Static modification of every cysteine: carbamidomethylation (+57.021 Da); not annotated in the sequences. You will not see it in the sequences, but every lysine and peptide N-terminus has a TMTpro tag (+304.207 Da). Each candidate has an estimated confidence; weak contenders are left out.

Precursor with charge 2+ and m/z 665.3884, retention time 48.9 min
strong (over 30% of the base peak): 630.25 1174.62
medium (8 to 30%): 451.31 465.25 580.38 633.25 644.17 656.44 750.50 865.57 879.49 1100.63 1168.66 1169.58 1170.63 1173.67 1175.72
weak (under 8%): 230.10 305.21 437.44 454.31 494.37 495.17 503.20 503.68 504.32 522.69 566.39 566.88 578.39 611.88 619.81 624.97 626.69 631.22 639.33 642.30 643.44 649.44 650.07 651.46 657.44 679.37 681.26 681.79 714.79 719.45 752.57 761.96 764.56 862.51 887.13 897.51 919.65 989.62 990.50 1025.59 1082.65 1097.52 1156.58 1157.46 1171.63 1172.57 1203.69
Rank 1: AMAATEK (0.35); else something else (0.65)
Neutral mass: 1328.762 Da
Identified fragments: y1 (451.31) | y2 (580.38) | y4 (752.57) | b3 (578.39) | b4 (649.44) | b5 (750.50) | b6 (879.49) | parent-H2O²⁺ (656.44)

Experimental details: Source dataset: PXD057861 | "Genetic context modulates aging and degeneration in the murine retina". This sample is of Mus musculus origin. Sample conditions: material: retina; mixed conditions: nine mouse strains at 4, 12 and 18 months, both sexes, plus pooled carrier channel. Digested with trypsin. MS/MS on Orbitrap Eclipse, fragmentation by CID. Fragment m/z values are accurate only to about 0.5.